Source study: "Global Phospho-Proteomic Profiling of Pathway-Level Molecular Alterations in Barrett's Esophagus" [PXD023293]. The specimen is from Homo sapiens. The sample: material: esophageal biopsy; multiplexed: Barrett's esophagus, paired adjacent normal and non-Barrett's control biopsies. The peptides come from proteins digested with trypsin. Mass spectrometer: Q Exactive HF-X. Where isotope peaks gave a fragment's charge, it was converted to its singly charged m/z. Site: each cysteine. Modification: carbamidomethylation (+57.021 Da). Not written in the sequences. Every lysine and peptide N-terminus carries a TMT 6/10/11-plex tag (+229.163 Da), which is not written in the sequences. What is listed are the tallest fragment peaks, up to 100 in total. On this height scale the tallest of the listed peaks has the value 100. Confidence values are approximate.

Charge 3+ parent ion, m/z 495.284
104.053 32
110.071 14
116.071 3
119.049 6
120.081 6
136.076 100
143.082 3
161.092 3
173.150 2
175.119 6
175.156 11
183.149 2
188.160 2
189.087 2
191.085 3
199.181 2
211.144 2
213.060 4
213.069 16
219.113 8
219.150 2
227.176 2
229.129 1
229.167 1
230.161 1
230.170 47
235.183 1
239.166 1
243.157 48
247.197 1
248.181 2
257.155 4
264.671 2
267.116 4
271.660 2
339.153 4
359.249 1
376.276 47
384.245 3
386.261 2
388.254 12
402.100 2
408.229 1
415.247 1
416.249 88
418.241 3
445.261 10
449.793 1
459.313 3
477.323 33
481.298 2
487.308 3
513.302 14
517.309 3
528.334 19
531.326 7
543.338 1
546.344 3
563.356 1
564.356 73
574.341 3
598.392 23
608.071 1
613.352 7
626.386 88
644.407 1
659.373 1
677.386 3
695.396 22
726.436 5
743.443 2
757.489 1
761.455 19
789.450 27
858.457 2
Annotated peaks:
376.276 y1 +K
477.323 y2 +T
239.166 y2++
564.356 y3 +S
695.396 y4 +M
858.457 y5 +Y
416.249 b1 +W
513.302 b2 +P
626.386 b3 +L
789.450 b4 +Y
359.249 y1-NH3
459.313 y2-H2O
230.161 y2-H2O++
546.344 y3-H2O
677.386 y4-H2O
388.254 a1
598.392 a3
761.455 a4
161.092 internal-ST-CO
183.149 internal-PL-CO
189.087 internal-ST
211.144 internal-PL
104.053 imm. M
136.076 imm. Y
230.170 intact tag
Peptide matches: {"WPLYMSTK": "99%"}
Theoretical neutral mass: 1482.8311 Da; Explained intensity: 73%; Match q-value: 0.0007; Protein match: Isocitrate dehydrogenase [NADP], mitochondrial (IDH2, P48735); Species: Homo sapiens; Precursor neutral mass: 1482.830 Da; Order not shown by the fragments: none